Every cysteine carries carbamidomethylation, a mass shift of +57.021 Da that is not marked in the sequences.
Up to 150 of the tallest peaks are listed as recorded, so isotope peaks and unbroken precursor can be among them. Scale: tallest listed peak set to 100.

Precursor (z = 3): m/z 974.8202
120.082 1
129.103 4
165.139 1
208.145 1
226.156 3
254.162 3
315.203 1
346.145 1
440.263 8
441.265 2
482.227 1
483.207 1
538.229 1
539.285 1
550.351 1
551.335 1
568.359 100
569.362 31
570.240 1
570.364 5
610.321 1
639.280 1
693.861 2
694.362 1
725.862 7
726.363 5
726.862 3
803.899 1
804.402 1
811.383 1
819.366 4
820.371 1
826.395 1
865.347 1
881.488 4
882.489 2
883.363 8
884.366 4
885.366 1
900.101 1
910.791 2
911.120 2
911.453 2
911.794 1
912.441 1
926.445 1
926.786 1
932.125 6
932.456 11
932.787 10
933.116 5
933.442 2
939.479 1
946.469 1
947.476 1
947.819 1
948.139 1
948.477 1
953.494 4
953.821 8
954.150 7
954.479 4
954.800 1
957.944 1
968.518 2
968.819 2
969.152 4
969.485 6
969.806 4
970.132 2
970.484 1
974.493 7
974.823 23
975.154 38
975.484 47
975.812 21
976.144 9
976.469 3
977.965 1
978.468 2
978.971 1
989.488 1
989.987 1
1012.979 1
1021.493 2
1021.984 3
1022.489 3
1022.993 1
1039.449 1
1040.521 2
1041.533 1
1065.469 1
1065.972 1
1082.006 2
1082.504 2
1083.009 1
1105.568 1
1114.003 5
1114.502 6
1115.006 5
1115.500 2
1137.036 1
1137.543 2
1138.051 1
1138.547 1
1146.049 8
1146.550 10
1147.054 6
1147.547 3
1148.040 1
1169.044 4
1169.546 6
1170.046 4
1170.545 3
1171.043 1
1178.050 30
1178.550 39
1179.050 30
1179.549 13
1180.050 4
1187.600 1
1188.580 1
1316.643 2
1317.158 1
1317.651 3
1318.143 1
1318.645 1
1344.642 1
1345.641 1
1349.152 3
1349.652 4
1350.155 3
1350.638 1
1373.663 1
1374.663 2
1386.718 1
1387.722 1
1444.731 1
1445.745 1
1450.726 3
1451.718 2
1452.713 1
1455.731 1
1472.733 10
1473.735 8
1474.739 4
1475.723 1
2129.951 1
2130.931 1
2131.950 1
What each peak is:
315.203 → y3
568.359 → y5
881.488 → y8
968.518 → y9
1105.568 → y10
1450.726 → y13
725.862 → y13^2
803.899 → y15^2
1349.152 → y25^2
932.125 → y26^3
226.156 → b2
539.285 → b5
610.321 → b6
826.395 → b8
939.479 → b9
1040.521 → b10
1187.600 → b11
1316.643 → b12
1373.663 → b13
1472.733 → b14
977.965 → b18^2
1021.493 → b19^2
1178.050 → b22^2
129.103 → y1-18
551.335 → y5-17
1386.718 → y13-64
693.861 → y13-64^2
1317.158 → y25-64^2
208.145 → b2-18
1012.979 → b19-17^2
1169.044 → b22-18^2
1169.546 → b22-17^2
1344.642 → b25-17^2
1444.731 → a14
968.819 → prec-18^3
969.152 → prec-17^3
974.823 → prec^3
254.162 → internal PR
346.145 → internal PM(+15.99)T
482.227 → internal PPSEA
483.207 → internal PM(+15.99)TH
570.240 → internal PM(+15.99)THS
120.082 → immonium F
569.362 → y5+i
570.364 → y5+2i
694.362 → y13-64^2+i
726.363 → y13^2+i
726.862 → y13^2+2i
804.402 → y15^2+i
882.489 → y8+i
932.456 → y26^3+i
932.787 → y26^3+2i
933.116 → y26^3+3i
969.485 → prec-17^3+i
975.154 → prec^3+i
975.484 → prec^3+2i
975.812 → prec^3+3i
978.468 → b18^2+i
978.971 → b18^2+2i
1041.533 → b10+i
1170.046 → b22-17^2+i
1170.545 → b22-17^2+2i
1171.043 → b22-17^2+3i
1178.550 → b22^2+i
1179.050 → b22^2+2i
1179.549 → b22^2+3i
1317.651 → b12+i
1318.645 → b12+2i
1349.652 → y25^2+i
1350.155 → y25^2+2i
1374.663 → b13+i
1387.722 → y13-64+i
1445.745 → a14+i
1451.718 → y13+i
1452.713 → y13+2i
1473.735 → b14+i
1474.739 → b14+2i
Best match: KPPSEASELTFEGVPM(+15.99)THSPTDPRPAK (prob. 90%)
PTMs: oxidation on M16; Molecular formula: C127H200N34O43S; Bonds covered: 16 of 26; From protein: Myosin light chain kinase 2, skeletal/cardiac muscle (MYLK2, Q9H1R3); Species: Homo sapiens; Neutral mass: 2921.439 Da

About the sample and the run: Sample species: Homo sapiens. Proteins were subjected to digestion with trypsin. Fragmentation by HCD.